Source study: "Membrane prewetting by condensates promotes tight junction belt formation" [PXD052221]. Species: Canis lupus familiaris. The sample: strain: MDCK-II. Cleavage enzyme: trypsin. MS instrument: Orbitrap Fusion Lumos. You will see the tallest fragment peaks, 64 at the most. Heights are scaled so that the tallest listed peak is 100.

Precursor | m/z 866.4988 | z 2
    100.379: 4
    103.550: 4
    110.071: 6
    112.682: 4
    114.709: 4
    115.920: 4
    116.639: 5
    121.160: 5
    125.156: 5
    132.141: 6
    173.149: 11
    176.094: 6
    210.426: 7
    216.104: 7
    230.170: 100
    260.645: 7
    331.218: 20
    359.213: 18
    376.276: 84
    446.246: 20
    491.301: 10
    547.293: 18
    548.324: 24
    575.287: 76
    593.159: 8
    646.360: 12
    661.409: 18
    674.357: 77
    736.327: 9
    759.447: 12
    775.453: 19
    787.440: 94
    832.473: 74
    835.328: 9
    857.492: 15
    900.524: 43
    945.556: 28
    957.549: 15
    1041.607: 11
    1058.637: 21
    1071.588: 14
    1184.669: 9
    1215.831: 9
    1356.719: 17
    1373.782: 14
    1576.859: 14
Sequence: [+229.1629]-ESEVLIGNLGDK[+229.1629] 99%
Elemental formula: C70[13C]8H132N16[15N]2O25
Calculated mass: 1730.9820 Da
Explained intensity: 87%
Backbone bonds with an ion: 11 of 11
Source protein: Exocyst complex component Sec8 (EXOC4, A0A8C0QCD5)
Protein's organism: Canis lupus
Labelled peaks: cleaved tag 230.170 | a1+ 331.218 | b1+ 359.213 | y1+ 376.276 | b2+ 446.246 | y2+ 491.301 | a3+ 547.293 | y3+ 548.324 | b3+ 575.287 | a4+ 646.360 | y4+ 661.409 | b4+ 674.357 | a5+ 759.447 | y5+ 775.453 | b5+ 787.440 | y6+ 832.473 | precursor-H2O++ 857.492 | b6+ 900.524 | y7+ 945.556 | b7+ 957.549 | y8-NH3+ 1041.607 | y8+ 1058.637 | b8+ 1071.588 | b9+ 1184.669 | b11+ 1356.719 | y11+ 1373.782